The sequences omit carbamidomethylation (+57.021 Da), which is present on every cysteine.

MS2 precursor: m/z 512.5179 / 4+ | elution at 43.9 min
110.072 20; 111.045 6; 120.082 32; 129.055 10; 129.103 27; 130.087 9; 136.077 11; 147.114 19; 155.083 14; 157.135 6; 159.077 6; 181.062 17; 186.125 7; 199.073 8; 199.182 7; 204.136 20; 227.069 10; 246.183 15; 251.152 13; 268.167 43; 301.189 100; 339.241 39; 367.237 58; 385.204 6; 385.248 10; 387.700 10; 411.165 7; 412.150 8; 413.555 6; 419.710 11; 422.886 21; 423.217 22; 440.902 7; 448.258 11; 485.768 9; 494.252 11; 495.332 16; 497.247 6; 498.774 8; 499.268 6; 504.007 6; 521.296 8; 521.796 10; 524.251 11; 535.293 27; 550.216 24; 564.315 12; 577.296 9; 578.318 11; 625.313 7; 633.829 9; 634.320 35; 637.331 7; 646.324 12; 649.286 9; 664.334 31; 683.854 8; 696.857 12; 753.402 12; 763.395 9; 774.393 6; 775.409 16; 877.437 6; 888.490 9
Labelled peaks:
imm H	110.072
imm F	120.082
y1-H2O	129.103
y1-NH3	130.087
y1	147.114
int(PG)	155.083
y2-H2O	186.125
y2	204.136
b2-NH3	227.069
int(LH)	251.152
y3	301.189
b8-H2O²⁺	387.700
b5-H2O	411.165
b5-NH3	412.150
y4	448.258
y9-H2O²⁺	494.252
b6-H2O	524.251
y5	535.293
b11-NH3²⁺	577.296
y16³⁺	578.318
b12-H2O²⁺	633.829
b18³⁺	634.320
b7-H2O	637.331
y6-H2O	646.324
y6	664.334
b13-NH3²⁺	683.854
y12²⁺	696.857
y13²⁺	753.402
y7	763.395
b8-H2O	774.393
y8	877.437
Putative peptide: QDAGGILHIHQNVESFPGK
Estimated probability: 99%
Could also be: n/a
Modifications: none; Formula: C90H139N27O28; Share of listed intensity explained: 53%; Backbone bonds with an ion: 11 of 18; From protein: tRNA wybutosine-synthesizing protein 2 homolog (TRMT12, Q53H54); Organism: Homo sapiens

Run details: Taxon: Homo sapiens. The digest was prepared with trypsin. The experiment used HCD for fragmentation.